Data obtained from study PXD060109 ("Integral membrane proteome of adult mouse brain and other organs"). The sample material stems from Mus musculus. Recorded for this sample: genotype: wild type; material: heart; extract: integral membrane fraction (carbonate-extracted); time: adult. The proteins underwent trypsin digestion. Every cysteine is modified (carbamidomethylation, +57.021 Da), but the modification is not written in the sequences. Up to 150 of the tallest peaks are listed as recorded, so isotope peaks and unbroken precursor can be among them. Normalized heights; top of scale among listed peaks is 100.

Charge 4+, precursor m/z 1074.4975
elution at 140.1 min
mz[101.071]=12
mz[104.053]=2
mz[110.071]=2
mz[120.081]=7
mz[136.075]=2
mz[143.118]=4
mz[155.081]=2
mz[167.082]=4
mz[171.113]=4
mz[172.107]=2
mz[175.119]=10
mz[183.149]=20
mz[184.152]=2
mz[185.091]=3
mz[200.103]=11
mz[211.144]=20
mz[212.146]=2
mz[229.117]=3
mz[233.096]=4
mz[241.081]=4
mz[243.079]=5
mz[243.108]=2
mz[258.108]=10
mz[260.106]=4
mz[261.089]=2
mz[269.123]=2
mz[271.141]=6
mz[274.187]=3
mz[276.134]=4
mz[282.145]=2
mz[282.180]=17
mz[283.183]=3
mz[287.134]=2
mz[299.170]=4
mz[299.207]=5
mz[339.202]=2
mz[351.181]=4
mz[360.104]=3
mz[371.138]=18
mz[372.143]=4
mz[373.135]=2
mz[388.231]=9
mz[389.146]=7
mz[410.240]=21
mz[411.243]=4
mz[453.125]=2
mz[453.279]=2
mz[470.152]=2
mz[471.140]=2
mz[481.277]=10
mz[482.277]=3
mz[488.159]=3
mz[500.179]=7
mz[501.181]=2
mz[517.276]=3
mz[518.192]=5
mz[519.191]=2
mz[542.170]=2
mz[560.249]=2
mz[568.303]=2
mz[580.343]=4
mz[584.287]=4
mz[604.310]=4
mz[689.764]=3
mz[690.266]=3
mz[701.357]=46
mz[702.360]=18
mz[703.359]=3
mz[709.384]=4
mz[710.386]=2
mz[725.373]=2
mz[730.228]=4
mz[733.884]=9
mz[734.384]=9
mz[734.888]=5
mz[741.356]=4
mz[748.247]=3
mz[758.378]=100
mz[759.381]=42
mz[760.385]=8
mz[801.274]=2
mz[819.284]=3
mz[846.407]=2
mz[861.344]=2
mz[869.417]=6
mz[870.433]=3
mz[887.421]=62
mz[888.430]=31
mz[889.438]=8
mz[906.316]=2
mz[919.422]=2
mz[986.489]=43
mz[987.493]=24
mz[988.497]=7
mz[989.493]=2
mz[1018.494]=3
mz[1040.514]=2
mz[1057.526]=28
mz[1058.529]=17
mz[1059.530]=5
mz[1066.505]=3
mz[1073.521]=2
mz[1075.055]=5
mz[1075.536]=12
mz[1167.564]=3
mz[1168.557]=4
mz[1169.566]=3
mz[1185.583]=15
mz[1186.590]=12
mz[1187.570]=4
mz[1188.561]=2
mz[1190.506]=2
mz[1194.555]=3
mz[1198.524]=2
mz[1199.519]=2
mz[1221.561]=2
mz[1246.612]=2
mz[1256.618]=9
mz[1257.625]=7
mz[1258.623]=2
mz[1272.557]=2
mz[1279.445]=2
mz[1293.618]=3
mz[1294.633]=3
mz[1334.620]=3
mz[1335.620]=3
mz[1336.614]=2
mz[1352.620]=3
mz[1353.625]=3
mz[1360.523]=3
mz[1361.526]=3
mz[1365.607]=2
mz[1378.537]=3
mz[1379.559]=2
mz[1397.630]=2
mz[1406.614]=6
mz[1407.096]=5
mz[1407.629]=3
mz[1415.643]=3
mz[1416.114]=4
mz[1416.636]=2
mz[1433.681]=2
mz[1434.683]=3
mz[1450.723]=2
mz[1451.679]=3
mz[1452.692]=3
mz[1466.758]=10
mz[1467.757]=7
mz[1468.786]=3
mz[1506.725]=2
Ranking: {"EMQEN(deam)DASMQNVVFDYLHATAFQGTPLAQAVEGPSENVR": "probable, 95%"}
Elemental formula: C184H280N50O65S2
Intensity explained: 85%
Taxon: Mus musculus
Measured neutral mass: 4293.961 Da
Stretches of unproven order: E1-M2, N5-D6, M9-N11, V13-A21, F22-T25, P26-L27
What each peak is: imm. Q = 101.071 | imm. M = 104.053 | imm. H = 110.071 | imm. F = 120.081 | imm. Y = 136.075 | internal-AV-28 = 143.118 | internal-GP = 155.081 | internal-PS-18 = 167.082 | internal-AV = 171.113 | internal-AQ-28 = 172.107 | y1 = 175.119 | internal-PL-28 = 183.149 | internal-PL-28 iso1 = 184.152 | internal-PS = 185.091 | internal-AQ = 200.103 | internal-PL = 211.144 | internal-PL iso1 = 212.146 | internal-VE = 229.117 | a2 = 233.096 | b2-18 = 243.079 | internal-QN = 243.108 | internal-QE = 258.108 | internal-MQ = 260.106 | b2 = 261.089 | internal-QGT-18 = 269.123 | internal-AQA = 271.141 | y2 = 274.187 | internal-FQ = 276.134 | internal-PLA = 282.180 | internal-PLA iso1 = 283.183 | internal-QGT = 287.134 | internal-QAV = 299.170 | y6^2 = 351.181 | internal-EN(deam)D = 360.104 | b3-18 = 371.138 | b3-18 iso1 = 372.143 | internal-QEN(deam) = 373.135 | y3 = 388.231 | b3 = 389.146 | internal-PLAQ = 410.240 | internal-PLAQ iso1 = 411.243 | internal-PLAQA = 481.277 | internal-PLAQA iso1 = 482.277 | internal-QEN(deam)D = 488.159 | b4-18 = 500.179 | b4-18 iso1 = 501.181 | y4 = 517.276 | b4 = 518.192 | b4 iso1 = 519.191 | internal-PLAQAV = 580.343 | y11-18^2 = 584.287 | y5 = 604.310 | y6 = 701.357 | y6 iso1 = 702.360 | y6 iso2 = 703.359 | y14-17^2 = 725.373 | b6-18 = 730.228 | y14^2 = 733.884 | y14^2 iso1 = 734.384 | y14^2 iso2 = 734.888 | y7-17 = 741.356 | b6 = 748.247 | y7 = 758.378 | y7 iso1 = 759.381 | y7 iso2 = 760.385 | b7-18 = 801.274 | b7 = 819.284 | y8-18 = 869.417 | y8 = 887.421 | y8 iso1 = 888.430 | y8 iso2 = 889.438 | b8 = 906.316 | y9 = 986.489 | y9 iso1 = 987.493 | y9 iso2 = 988.497 | y9 iso3 = 989.493 | y10-17 = 1040.514 | y10 = 1057.526 | y10 iso1 = 1058.529 | y10 iso2 = 1059.530 | y11-18 = 1167.564 | y11-17 = 1168.557 | y11-17 iso1 = 1169.566 | y11 = 1185.583 | y11 iso1 = 1186.590 | b21^2 = 1198.524 | y12 = 1256.618 | y12 iso1 = 1257.625 | y12 iso2 = 1258.623 | b11 = 1279.445 | b12-18 = 1360.523 | b12-18 iso1 = 1361.526 | b12 = 1378.537 | b25-17^2 = 1406.614 | y27-17^2 = 1450.723 | y14 = 1466.758 | y14 iso1 = 1467.757